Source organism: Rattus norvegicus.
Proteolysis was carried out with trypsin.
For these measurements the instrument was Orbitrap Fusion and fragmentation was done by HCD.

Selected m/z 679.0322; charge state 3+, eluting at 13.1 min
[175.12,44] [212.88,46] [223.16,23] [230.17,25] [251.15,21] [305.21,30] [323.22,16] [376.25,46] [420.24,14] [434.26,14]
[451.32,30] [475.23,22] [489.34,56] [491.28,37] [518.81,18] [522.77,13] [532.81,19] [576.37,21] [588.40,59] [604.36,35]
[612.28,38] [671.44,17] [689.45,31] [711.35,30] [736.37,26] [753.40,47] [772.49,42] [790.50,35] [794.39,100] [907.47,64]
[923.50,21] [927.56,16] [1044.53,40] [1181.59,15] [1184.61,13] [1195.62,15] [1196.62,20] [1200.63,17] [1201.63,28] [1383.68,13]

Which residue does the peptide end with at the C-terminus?
The residue is arginine (R).

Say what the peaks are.
175.12 is y1+ +R, 475.23 is y4+ +GNE, 612.28 is y5+ +H, 711.35 is y6+ +V, 376.25 is b1+ +(+304.21)-A, 489.34 is b2+ +L, 588.40 is b3+ +V, 689.45 is b4+ +T, 790.50 is b5+ +T, 927.56 is b6+ +H, 532.81 is b7++ +H, 794.39 is y7-CH4SO+, 907.47 is y8-CH4SO+, 1044.53 is y9-CH4SO+, 1181.59 is y10-CH4SO+, 1383.68 is y12-CH4SO+, 671.44 is b4-H2O+, 772.49 is b5-H2O+, 305.21 is cleaved tag

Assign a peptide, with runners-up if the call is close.
- (+304.21)-ALVTTHHLM(+15.99)VHGNER | 0.99

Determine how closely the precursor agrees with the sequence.
Referenced to the computed m/z of 679.0324, the error is -0.3 ppm.

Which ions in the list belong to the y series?
y1, y4, y5 and y6.

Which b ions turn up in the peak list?
b1, b2, b3, b4, b5, b6 and b7.